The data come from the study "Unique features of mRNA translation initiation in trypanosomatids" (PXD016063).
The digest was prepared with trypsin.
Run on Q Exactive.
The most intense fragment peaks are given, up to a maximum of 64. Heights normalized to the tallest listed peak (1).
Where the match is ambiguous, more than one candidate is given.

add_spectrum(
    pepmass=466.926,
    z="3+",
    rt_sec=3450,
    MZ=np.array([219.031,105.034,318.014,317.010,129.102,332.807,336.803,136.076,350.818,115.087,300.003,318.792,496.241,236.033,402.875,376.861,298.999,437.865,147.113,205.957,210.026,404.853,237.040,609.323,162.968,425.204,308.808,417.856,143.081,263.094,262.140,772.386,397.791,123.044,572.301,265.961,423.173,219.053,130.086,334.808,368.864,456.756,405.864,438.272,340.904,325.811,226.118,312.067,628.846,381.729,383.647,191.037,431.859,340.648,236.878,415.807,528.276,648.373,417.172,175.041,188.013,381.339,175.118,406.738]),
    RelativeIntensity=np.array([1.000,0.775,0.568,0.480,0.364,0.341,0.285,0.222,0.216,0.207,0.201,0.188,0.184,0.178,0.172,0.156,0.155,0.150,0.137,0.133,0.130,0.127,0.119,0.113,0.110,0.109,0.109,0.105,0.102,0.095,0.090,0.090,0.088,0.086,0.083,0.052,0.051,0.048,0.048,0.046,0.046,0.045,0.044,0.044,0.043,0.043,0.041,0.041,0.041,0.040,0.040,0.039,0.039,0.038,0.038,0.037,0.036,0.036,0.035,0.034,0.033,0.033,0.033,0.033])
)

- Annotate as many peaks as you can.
  y1 147.11
y2 262.14
y3 425.20
y4 496.24
y5 609.32
y6 772.39
y9++ 572.30
y10++ 628.85
b2 143.08
y1-H2O 129.10
y1-NH3 130.09
a2 115.09
Imm-Y 136.08

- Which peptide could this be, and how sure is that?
  1) AALKDKYLAYDK, probability 0.99

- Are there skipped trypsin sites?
  The count is 2, after K4 and K6.

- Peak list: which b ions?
  b2.

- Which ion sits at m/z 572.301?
  mz=572.301; ion=y9++; description=the last 9 residues (KDKYLAYDK), charge 2+